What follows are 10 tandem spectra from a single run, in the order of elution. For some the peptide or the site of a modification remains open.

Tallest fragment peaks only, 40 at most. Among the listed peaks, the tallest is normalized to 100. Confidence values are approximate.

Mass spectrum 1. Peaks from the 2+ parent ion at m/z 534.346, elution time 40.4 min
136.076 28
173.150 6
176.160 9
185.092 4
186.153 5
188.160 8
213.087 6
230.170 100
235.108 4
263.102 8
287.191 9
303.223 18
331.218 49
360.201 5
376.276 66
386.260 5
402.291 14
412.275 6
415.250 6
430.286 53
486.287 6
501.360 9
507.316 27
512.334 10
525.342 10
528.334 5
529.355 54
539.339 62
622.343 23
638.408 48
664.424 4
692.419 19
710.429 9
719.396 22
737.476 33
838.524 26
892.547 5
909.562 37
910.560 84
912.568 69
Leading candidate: no confident match

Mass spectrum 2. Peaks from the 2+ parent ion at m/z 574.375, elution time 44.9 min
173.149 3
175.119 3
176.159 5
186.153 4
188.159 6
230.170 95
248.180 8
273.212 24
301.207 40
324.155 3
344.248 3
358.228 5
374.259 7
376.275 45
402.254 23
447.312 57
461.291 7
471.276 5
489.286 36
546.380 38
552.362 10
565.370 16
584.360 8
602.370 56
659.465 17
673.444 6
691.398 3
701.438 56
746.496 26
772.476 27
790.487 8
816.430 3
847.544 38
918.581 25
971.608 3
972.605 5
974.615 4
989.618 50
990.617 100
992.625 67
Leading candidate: [TMT6plex]-ATSLVAK[TMT6plex] (prob. 95%)
Annotation:
376.275  y1
447.312  y2
546.380  y3
659.465  y4
746.496  y5
847.544  y6
301.207  b1
402.254  b2
489.286  b3
602.370  b4
701.438  b5
772.476  b6
471.276  b3-H2O
584.360  b4-H2O
273.212  a1
374.259  a2
461.291  a3
673.444  a5
565.370  precursor-H2O++
230.170  whole tag

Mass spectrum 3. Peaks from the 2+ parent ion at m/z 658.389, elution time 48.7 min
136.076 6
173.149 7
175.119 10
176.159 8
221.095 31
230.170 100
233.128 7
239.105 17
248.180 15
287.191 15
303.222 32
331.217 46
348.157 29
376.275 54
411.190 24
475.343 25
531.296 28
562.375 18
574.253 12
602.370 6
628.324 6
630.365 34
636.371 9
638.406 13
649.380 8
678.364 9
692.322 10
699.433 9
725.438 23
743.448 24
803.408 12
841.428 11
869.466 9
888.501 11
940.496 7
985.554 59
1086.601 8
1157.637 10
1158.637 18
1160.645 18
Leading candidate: [TMT6plex]-TPYSYVK[TMT6plex] (prob. 95%)
Annotation:
376.275  y1
475.343  y2
638.406  y3
725.438  y4
888.501  y5
985.554  y6
331.217  b1
678.364  b4
841.428  b5
940.496  b6
303.222  a1
649.380  precursor-H2O++
348.157  PYS internal
136.076  immonium Y
230.170  whole tag

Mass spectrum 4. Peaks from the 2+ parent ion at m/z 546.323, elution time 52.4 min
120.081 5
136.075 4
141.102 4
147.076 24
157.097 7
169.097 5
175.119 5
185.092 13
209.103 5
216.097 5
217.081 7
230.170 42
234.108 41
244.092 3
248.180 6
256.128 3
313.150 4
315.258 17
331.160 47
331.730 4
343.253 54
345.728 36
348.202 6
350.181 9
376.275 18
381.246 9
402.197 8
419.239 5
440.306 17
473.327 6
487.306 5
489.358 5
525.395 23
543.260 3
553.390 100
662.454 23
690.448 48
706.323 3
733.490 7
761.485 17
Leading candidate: [TMT6plex]-LPIHAPSQ (prob. 98%)
Annotation:
147.076  y1
234.108  y2
331.160  y3
402.197  y4
343.253  b1
440.306  b2
553.390  b3
690.448  b4
345.728  b4++
761.485  b5
381.246  b5++
216.097  y2-H2O
217.081  y2-NH3
313.150  y3-H2O
315.258  a1
525.395  a3
662.454  a4
733.490  a5
141.102  AP-CO internal
157.097  PS-CO internal
169.097  AP internal
185.092  PS internal
209.103  HA internal
256.128  APS internal
348.202  PIH internal
419.239  PIHA internal
230.170  whole tag

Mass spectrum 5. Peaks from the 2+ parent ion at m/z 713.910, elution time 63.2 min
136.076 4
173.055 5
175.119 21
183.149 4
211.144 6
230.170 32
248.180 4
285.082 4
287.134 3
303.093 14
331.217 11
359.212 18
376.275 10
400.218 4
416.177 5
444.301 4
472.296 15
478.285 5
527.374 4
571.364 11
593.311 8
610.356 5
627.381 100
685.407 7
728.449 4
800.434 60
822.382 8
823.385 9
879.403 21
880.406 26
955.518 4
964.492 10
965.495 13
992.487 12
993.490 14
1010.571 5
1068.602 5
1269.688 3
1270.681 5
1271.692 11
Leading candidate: [TMT6plex]-ELVNDPIIER (prob. 95%)
Annotation:
175.119  y1
627.381  y5
955.518  y8
1068.602  y9
359.212  b1
472.296  b2
571.364  b3
685.407  b4
800.434  b5
1010.571  b7
287.134  y2-NH3
400.218  y3-NH3
610.356  y5-NH3
331.217  a1
444.301  a2
183.149  PI-CO internal
211.144  PI internal
230.170  whole tag

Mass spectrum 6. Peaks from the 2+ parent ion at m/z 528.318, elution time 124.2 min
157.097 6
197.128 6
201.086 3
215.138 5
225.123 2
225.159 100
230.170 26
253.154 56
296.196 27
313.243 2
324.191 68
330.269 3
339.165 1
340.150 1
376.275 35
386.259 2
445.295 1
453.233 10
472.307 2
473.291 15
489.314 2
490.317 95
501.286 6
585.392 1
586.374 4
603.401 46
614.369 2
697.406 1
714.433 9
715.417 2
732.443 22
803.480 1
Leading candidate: no confident match

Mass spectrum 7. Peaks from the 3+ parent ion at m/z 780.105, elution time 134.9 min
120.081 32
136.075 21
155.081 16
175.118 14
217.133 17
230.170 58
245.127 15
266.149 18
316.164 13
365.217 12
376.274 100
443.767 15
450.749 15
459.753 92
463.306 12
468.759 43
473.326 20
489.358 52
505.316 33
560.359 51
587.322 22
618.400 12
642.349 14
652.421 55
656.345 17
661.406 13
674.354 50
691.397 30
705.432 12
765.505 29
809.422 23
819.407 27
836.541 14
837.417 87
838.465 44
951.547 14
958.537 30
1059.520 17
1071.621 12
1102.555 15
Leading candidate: [TMT6plex]-EVESYPPAVGPFALYLK[TMT6plex] (prob. 99%)
Annotation:
376.274  y1
489.358  y2
652.421  y3
765.505  y4
836.541  y5
587.322  b3
674.354  b4
837.417  b5
1102.555  b8
656.345  b4-H2O
819.407  b5-H2O
809.422  a5
155.081  GP internal
217.133  PF-CO internal
245.127  PF internal
266.149  PPA internal
316.164  PFA internal
365.217  PPAV internal
120.081  immonium F
136.075  immonium Y
230.170  whole tag

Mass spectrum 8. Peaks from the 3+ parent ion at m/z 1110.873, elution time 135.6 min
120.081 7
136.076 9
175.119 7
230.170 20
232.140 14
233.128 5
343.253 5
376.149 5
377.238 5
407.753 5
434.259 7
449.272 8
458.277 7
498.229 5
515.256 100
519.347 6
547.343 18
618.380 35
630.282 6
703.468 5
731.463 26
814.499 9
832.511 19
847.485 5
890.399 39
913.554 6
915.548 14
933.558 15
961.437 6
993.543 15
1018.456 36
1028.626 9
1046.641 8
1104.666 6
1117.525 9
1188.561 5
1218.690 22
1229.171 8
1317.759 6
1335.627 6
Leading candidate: [TMT6plex]-FGLALTTLGDVNGDGYGDFAVGAPYDGPEGR (prob. 99%)
Annotation:
175.119  y1
232.140  y2
515.256  y5
630.282  y6
890.399  y8
961.437  y9
1018.456  y10
1117.525  y11
1188.561  y12
1335.627  y13
377.238  b1
434.259  b2
547.343  b3
618.380  b4
731.463  b5
832.511  b6
933.558  b7
1046.641  b8
1218.690  b10
1317.759  b11
498.229  y5-NH3
814.499  b6-H2O
915.548  b7-H2O
1028.626  b8-H2O
519.347  a3
703.468  a5
376.149  PYD internal
120.081  immonium F
136.076  immonium Y
230.170  whole tag

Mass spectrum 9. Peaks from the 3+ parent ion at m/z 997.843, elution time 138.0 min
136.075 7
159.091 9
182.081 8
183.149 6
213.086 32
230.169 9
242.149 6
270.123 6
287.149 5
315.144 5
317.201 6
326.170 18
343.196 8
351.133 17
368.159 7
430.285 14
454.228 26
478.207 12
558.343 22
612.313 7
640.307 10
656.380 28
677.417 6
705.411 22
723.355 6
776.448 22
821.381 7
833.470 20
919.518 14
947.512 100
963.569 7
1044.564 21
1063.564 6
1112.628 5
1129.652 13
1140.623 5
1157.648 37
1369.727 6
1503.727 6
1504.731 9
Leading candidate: [TMT6plex]-LSPEPPIYNFTPNNDNLITWGGFR (prob. 90%)
Annotation:
723.355  y6
1063.564  y9
1503.727  y13
430.285  b2
656.380  b4
963.569  b7
1369.727  b10-H2O
136.075  immonium Y
159.091  immonium W
230.169  whole tag
1504.731  y13 isotope

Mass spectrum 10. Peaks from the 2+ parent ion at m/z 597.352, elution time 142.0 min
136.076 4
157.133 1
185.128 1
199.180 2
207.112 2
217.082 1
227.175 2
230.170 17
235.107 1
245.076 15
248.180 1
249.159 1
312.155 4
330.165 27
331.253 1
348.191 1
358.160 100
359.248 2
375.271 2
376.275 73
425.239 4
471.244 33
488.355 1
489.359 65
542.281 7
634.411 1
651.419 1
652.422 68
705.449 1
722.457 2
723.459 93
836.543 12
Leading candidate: [Acetyl]-SSLLFDIK[TMT6plex] (prob. 50%)
Annotation:
376.275  y1
489.359  y2
217.082  b2
330.165  b3
359.248  y1-NH3
312.155  b3-H2O
425.239  b4-H2O
230.170  whole tag

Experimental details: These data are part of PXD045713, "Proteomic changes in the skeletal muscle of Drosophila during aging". The sample material stems from Drosophila melanogaster. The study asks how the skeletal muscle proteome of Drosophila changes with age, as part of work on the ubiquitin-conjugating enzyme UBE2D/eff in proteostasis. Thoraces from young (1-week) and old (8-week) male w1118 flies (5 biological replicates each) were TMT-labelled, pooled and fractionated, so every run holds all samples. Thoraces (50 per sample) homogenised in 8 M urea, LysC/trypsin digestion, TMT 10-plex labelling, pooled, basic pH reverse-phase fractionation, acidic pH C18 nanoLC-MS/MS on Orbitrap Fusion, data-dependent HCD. Sample conditions: run type: fraction series; strain: w1118; material: thorax (skeletal muscle), male; mixed conditions: age 1 week and 8 weeks; fraction: 2. Digestion protease: trypsin. Spectra from Orbitrap Fusion, fragmentation method HCD.